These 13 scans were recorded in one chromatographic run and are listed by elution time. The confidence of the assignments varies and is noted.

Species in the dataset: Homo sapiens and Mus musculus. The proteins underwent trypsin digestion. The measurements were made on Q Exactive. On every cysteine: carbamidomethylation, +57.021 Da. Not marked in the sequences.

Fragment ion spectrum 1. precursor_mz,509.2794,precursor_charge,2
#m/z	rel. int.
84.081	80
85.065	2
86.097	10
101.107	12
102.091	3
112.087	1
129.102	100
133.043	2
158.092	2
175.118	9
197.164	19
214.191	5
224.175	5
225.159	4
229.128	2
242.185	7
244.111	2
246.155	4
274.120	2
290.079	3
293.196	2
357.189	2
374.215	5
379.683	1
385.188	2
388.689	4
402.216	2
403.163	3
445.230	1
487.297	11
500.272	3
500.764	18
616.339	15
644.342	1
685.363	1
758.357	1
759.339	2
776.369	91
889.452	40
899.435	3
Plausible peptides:
#1 KICELQAR, probability 99%
Modified residues: only the fixed ones
Molecular formula: C42H76N14O13S
Calculated mass: 1016.5437 Da
Protein's organism: Homo sapiens
Measured neutral mass: 1016.544 Da
Identified fragments: 175.118 (y1); 246.155 (y2); 374.215 (y3); 487.297 (y4); 616.339 (y5); 776.369 (y6); 388.689 (y6(2+)); 889.452 (y7); 445.230 (y7(2+)); 242.185 (b2); 402.216 (b3); 644.342 (b5); 158.092 (y1-17); 229.128 (y2-17); 357.189 (y3-17); 758.357 (y6-18); 759.339 (y6-17); 379.683 (y6-18(2+)); 224.175 (b2-18); 225.159 (b2-17); 385.188 (b3-17); 101.107 (a1); 214.191 (a2); 500.272 (precursor-18(2+)); 500.764 (precursor-17(2+)); 274.120 (int(IC)); 290.079 (int(CE)); 403.163 (int(ICE)); 84.081 (imm K-17); 86.097 (imm L/I); 112.087 (imm R-17); 133.043 (imm C(cam))

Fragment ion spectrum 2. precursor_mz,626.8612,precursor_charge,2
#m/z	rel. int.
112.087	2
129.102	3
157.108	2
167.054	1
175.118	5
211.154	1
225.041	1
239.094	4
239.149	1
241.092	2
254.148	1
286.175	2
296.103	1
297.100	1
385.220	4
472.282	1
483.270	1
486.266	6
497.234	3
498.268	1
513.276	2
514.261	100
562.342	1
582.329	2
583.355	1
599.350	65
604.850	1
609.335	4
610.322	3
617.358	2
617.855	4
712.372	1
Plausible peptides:
#1 ATVIRHGETLR, probability 90%
Modified residues: none
Molecular formula: C53H93N19O16
Calculated mass: 1251.7048 Da
Measured neutral mass: 1251.708 Da
Identified fragments: 175.118 (y1); 712.372 (y6); 483.270 (b9(2+)); 157.108 (y1-18); 582.329 (y10-18(2+)); 254.148 (b3-18); 617.855 (precursor-18(2+)); 112.087 (imm R-17)

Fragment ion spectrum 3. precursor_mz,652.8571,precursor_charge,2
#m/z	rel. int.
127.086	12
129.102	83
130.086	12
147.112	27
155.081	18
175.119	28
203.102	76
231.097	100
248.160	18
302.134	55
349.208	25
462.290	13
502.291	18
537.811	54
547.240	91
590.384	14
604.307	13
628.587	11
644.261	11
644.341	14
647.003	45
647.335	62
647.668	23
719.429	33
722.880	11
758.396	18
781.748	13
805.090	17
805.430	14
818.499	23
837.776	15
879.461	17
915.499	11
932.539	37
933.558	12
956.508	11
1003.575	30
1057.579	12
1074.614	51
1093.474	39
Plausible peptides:
#1 TEAANVEKITTK, probability 99%
Modified residues: none
Molecular formula: C55H97N15O21
Calculated mass: 1303.6983 Da
Measured neutral mass: 1303.700 Da
Identified fragments: 147.112 (y1); 248.160 (y2); 349.208 (y3); 462.290 (y4); 590.384 (y5); 719.429 (y6); 818.499 (y7); 932.539 (y8); 1003.575 (y9); 502.291 (y9(2+)); 1074.614 (y10); 537.811 (y10(2+)); 231.097 (b2); 302.134 (b3); 956.508 (b9); 129.102 (y1-18); 130.086 (y1-17); 1057.579 (y10-17); 203.102 (a2); 644.341 (precursor-17(2+))

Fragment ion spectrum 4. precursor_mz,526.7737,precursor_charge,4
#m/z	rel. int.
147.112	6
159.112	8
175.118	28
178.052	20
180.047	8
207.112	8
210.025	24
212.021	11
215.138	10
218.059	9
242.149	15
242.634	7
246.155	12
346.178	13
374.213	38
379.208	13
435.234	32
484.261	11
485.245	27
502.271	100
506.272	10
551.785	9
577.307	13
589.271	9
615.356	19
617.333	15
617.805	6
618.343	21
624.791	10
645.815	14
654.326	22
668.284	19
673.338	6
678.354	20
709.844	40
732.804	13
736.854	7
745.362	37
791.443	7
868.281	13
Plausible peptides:
#1 LQHLKESHEMGQALQQAR, probability 99%
Modified residues: none
Molecular formula: C88H146N30O28S
Calculated mass: 2103.0644 Da
Protein's organism: Homo sapiens
Measured neutral mass: 2103.066 Da
Identified fragments: 175.118 (y1); 246.155 (y2); 374.213 (y3); 502.271 (y4); 615.356 (y5); 242.149 (b2); 379.208 (b3); 551.785 (b9(2+)); 645.815 (b11(2+)); 709.844 (b12(2+)); 745.362 (b13(2+)); 484.261 (y4-18); 485.245 (y4-17); 736.854 (b13-17(2+))

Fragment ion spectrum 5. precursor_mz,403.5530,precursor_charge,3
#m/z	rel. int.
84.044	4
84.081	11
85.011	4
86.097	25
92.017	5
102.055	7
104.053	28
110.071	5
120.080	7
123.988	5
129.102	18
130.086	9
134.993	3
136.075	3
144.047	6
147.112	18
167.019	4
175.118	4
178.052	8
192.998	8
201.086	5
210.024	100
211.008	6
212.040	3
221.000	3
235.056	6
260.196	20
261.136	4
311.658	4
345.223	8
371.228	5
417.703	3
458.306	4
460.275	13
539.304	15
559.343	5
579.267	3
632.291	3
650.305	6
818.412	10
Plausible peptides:
#1 MNRFTVAELK, probability 99%
Modified residues: none
Molecular formula: C53H89N15O15S
Calculated mass: 1207.6383 Da
Measured neutral mass: 1207.637 Da
Identified fragments: 147.112 (y1); 260.196 (y2); 460.275 (y4); 559.343 (y5); 539.304 (y9(2+)); 650.305 (b5); 129.102 (y1-18); 130.086 (y1-17); 371.228 (y3-18); 632.291 (b5-18); 84.044 (imm E-18); 84.081 (imm K-17); 86.097 (imm L/I); 102.055 (imm E); 104.053 (imm M); 120.080 (imm F)

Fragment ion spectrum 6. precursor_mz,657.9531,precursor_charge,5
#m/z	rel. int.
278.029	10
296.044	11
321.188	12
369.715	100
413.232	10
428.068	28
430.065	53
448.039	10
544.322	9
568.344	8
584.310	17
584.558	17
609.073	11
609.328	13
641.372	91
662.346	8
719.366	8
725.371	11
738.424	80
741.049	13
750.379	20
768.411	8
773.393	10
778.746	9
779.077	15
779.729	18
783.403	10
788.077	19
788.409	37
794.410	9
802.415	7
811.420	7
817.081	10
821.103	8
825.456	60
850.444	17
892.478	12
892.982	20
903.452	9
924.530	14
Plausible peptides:
#1 INTARPGGGRPGWEHSNKLGYLVSPPQQIR, probability 60%
Measured neutral mass: 3284.729 Da
Identified fragments: 544.322 (y4); 641.372 (y5); 321.188 (y5(2+)); 738.424 (y6); 369.715 (y6(2+)); 825.456 (y7); 413.232 (y7(2+)); 924.530 (y8); 725.371 (b14(2+)); 750.379 (b21(3+)); 788.077 (b22(3+)); 821.103 (b23(3+)); 788.409 (b22(3+) 13C)

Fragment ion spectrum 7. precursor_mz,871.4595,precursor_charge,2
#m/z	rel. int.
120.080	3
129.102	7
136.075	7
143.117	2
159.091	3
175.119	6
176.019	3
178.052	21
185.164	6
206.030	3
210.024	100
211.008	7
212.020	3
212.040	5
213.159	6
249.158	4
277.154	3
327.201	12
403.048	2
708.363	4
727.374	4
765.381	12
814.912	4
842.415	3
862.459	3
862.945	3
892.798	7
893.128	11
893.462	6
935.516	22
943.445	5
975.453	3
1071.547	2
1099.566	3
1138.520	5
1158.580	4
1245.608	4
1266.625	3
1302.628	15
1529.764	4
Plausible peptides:
#1 IVNLGSSKTDLFYER, probability 99%
Modified residues: none
Molecular formula: C78H124N20O25
Calculated mass: 1740.9046 Da
Protein's organism: Homo sapiens
Measured neutral mass: 1740.904 Da
Identified fragments: 175.119 (y1); 727.374 (y5); 842.415 (y6); 943.445 (y7); 1071.547 (y8); 1158.580 (y9); 1245.608 (y10); 1302.628 (y11); 708.363 (y12(2+)); 1529.764 (y13); 765.381 (y13(2+)); 814.912 (y14(2+)); 213.159 (b2); 327.201 (b3); 185.164 (a2); 862.459 (precursor-18(2+)); 862.945 (precursor-17(2+)); 120.080 (imm F); 136.075 (imm Y)

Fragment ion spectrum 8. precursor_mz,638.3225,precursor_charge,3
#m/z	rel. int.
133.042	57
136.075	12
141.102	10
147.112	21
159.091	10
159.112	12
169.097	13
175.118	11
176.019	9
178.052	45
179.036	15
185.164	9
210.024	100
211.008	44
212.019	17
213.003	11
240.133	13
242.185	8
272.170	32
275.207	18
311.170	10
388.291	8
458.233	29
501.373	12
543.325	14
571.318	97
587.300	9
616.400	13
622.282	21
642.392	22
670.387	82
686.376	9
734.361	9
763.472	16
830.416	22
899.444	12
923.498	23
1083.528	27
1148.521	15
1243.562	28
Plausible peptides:
#1 RAETLVCCCFDLLKK, probability 99%
Modified residues: only the fixed ones
Molecular formula: C81H137N23O24S3
Calculated mass: 1911.9369 Da
Protein's organism: Homo sapiens
Measured neutral mass: 1911.946 Da
Identified fragments: 147.112 (y1); 275.207 (y2); 388.291 (y3); 501.373 (y4); 616.400 (y5); 763.472 (y6); 923.498 (y7); 1083.528 (y8); 1243.562 (y9); 622.282 (y9(2+)); 458.233 (b4); 571.318 (b5); 670.387 (b6); 830.416 (b7); 543.325 (a5); 642.392 (a6); 242.185 (int(LK)); 133.042 (imm C(cam))

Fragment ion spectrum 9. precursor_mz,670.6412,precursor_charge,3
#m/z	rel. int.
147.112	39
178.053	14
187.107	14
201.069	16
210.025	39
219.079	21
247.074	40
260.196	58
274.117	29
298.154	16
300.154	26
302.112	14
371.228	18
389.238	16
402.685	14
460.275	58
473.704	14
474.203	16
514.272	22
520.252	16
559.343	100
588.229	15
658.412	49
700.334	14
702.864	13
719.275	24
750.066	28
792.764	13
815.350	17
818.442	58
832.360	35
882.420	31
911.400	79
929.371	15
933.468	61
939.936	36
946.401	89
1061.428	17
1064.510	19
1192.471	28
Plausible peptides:
#1 MDNSRDLNMDCVVAEIK, probability 99%
Modified residues: only the fixed ones
Molecular formula: C80H136N24O30S3
Calculated mass: 2008.9016 Da
Measured neutral mass: 2008.902 Da
Identified fragments: 147.112 (y1); 260.196 (y2); 389.238 (y3); 460.275 (y4); 559.343 (y5); 658.412 (y6); 818.442 (y7); 933.468 (y8); 1064.510 (y9); 882.420 (y15(2+)); 939.936 (y16(2+)); 247.074 (b2); 719.275 (b6); 832.360 (b7); 946.401 (b8); 473.704 (b8(2+)); 1192.471 (b10); 371.228 (y3-18); 929.371 (b8-17); 588.229 (b10-17(2+)); 219.079 (a2); 300.154 (int(VAE)); 474.203 (int(DLNM))

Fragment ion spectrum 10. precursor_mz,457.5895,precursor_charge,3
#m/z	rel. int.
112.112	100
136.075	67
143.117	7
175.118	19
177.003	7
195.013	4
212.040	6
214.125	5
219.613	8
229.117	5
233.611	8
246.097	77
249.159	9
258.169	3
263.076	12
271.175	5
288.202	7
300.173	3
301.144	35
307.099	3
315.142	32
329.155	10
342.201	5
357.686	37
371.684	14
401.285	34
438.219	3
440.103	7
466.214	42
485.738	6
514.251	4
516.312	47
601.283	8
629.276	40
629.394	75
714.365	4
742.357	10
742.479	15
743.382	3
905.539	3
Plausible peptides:
#1 EEIEQLIVVGNK, probability 90%
Modified residues: none
Molecular formula: C60H103N15O21
Calculated mass: 1369.7453 Da
Protein's organism: Mus musculus
Measured neutral mass: 1369.747 Da
Identified fragments: 516.312 (y5); 629.394 (y6); 742.479 (y7); 629.276 (b5); 742.357 (b6); 601.283 (a5); 714.365 (a6)

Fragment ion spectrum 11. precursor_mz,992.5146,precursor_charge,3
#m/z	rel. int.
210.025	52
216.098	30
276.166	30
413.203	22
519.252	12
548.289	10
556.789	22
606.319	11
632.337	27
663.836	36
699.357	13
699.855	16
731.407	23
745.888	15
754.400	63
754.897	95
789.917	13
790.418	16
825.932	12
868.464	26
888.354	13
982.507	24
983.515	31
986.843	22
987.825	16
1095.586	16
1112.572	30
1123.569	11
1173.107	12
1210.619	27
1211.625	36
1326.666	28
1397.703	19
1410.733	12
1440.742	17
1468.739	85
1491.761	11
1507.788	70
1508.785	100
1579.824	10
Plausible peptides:
#1 SQLGDRLNVEVDAAPTVDLNHVLNETR, probability 99%
Modified residues: none
Molecular formula: C125H207N39O45
Calculated mass: 2974.5108 Da
Measured neutral mass: 2974.522 Da
Identified fragments: 276.166 (y2); 519.252 (y4); 632.337 (y5); 731.407 (y6); 868.464 (y7); 982.507 (y8); 1095.586 (y9); 1210.619 (y10); 1410.733 (y12); 1507.788 (y13); 754.400 (y13(2+)); 789.917 (y14(2+)); 216.098 (b2); 1112.572 (b10); 556.789 (b10(2+)); 606.319 (b11(2+)); 1326.666 (b12); 663.836 (b12(2+)); 1397.703 (b13); 699.357 (b13(2+)); 1468.739 (b14); 745.888 (y13-17(2+)); 1440.742 (a14); 986.843 (precursor-17(3+)); 413.203 (int(PTVD)); 699.855 (b13(2+) 13C); 754.897 (y13(2+) 13C); 790.418 (y14(2+) 13C); 1211.625 (y10 13C); 1508.785 (y13 13C)

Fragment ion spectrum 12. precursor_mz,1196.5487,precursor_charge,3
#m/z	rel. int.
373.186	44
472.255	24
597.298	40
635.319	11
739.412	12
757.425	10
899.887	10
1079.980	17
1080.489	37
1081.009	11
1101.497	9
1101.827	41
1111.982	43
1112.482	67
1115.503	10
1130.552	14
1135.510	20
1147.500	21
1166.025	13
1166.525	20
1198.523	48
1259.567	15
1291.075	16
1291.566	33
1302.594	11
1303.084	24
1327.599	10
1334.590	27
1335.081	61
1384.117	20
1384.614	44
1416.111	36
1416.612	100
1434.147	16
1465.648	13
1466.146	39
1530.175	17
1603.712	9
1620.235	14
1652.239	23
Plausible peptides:
#1 IATPFQVYSWTAPQAEHAM[Oxidation]DCVRAEDAYTSR, probability 90%
Modified residues: oxidation on M19
Molecular formula: C156H231N43O51S2
Calculated mass: 3586.6246 Da
Measured neutral mass: 3586.624 Da
Identified fragments: 597.298 (y5); 1327.599 (y11); 1111.982 (y19(2+)); 1147.500 (y20(2+)); 1291.075 (y22(2+)); 1334.590 (y23(2+)); 1416.111 (y24(2+)); 1465.648 (y25(2+)); 1101.497 (y28(3+)); 757.425 (b7); 1079.980 (y19-64(2+)); 1115.503 (y20-64(2+)); 1384.117 (y24-64(2+)); 739.412 (b7-18); 373.186 (int(PFQ)); 472.255 (int(PFQV)); 635.319 (int(PFQVY)); 1080.489 (y19-64(2+) 13C); 1112.482 (y19(2+) 13C); 1291.566 (y22(2+) 13C); 1335.081 (y23(2+) 13C); 1384.614 (y24-64(2+) 13C); 1416.612 (y24(2+) 13C); 1466.146 (y25(2+) 13C)

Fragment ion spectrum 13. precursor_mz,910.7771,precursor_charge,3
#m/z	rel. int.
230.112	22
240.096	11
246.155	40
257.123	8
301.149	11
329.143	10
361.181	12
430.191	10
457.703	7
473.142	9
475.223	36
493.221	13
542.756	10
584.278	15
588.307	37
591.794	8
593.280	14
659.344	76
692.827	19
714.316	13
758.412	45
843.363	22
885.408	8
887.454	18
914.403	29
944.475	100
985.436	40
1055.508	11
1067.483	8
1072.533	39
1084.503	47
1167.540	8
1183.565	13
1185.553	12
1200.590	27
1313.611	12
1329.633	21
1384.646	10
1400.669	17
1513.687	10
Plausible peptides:
#1 QCNSKLEAAVTQAEQQGEVALNDAR, probability 55%
#2 CQNSKLEAAVTQAEQQGEVALNDAR, probability 15%
These differ by one swap of neighbours.
Measured neutral mass: 2729.309 Da
Identified fragments (first sequence): 246.155 (y2); 361.181 (y3); 475.223 (y4); 588.307 (y5); 659.344 (y6); 758.412 (y7); 887.454 (y8); 944.475 (y9); 1072.533 (y10); 1200.590 (y11); 1329.633 (y12); 1400.669 (y13); 1055.508 (y10-17); 1183.565 (y11-17); 591.794 (y11-18(2+)); 473.142 (b4-17); 714.316 (b6-17); 843.363 (b7-17); 914.403 (b8-17); 457.703 (b8-17(2+)); 985.436 (b9-17); 493.221 (b9-17(2+)); 1084.503 (b10-17); 542.756 (b10-17(2+)); 593.280 (b11-17(2+)); 1313.611 (b12-17); 1384.646 (b13-17); 692.827 (b13-17(2+)); 1513.687 (b14-17); 885.408 (b16-17(2+)); 230.112 (int(TQ)); 257.123 (int(QQ)); 301.149 (int(TQA)); 329.143 (int(QAE)); 430.191 (int(TQAE))